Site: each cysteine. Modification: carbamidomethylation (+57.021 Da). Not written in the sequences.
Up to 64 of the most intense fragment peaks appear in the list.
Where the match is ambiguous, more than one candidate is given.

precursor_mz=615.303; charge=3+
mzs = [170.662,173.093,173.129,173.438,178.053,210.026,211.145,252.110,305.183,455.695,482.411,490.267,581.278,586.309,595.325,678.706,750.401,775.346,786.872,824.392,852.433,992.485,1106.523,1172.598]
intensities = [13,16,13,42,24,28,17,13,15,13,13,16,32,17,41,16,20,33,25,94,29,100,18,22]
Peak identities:
ion	m/z
b2	173.09
internal-HN	252.11
y5	595.33
y15^2	786.87
y8	824.39
b8	852.43
y10	992.49
y11	1106.52
What it could be:
  ATVTVEHNPAGGDYASVR, high
Modified residues: none | Cleavages seen: 6 of 17 | Protein: Protein FAM151A (FAM151A, Q8WW52) | Taxon: Homo sapiens

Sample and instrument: This sample is of Homo sapiens origin. Experimental condition: strain: Huh7.5; material: hepatoma cells; treatment: transfected with eYFP-ATZ; extract: GFP-Trap pull-down of eYFP-ATZ. Digest: trypsin. Fragmented by HCD.